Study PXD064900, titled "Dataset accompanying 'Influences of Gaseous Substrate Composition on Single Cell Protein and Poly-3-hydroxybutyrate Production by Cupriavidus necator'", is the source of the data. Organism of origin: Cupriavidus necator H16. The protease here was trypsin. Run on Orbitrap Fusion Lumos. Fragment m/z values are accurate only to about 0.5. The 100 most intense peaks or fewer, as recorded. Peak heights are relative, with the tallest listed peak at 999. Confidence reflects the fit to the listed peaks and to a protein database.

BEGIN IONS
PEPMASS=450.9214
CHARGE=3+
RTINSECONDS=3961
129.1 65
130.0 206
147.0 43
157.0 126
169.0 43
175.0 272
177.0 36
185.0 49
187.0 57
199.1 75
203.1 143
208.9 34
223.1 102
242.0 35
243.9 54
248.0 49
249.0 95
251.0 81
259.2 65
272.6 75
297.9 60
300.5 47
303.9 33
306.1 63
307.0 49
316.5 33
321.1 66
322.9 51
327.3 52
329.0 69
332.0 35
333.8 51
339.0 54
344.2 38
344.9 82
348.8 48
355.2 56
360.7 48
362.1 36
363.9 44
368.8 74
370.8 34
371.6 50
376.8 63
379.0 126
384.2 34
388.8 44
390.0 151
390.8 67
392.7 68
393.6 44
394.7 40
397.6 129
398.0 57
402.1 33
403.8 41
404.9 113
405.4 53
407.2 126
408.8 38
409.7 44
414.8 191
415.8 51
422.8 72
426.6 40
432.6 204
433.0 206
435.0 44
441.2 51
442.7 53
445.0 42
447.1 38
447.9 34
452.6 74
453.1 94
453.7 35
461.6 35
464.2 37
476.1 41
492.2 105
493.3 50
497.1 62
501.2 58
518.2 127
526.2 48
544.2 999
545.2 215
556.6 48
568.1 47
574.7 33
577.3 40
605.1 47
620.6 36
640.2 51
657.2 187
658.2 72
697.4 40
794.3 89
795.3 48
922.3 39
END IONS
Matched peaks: y5 at 544.2 | y1 at 175.0 | y5 isotope at 545.2 | y6 at 657.2 | b2 at 203.1 | y7 2+ at 397.6 | y9 2+ at 518.2 | y1-H2O at 157.0 | y7 at 794.3 | y6 isotope at 658.2 | b2-H2O at 185.0 | y5-H2O at 526.2 | y7 isotope at 795.3 | y8 at 922.3 | y4 at 447.1
Assignment: TTILQHIPSGQR (prob. 99%)
Backbone bonds with an ion: 8 of 11
Protein: Argininosuccinate synthase (argG, Q0JY61)
Observed mass: 1349.742 Da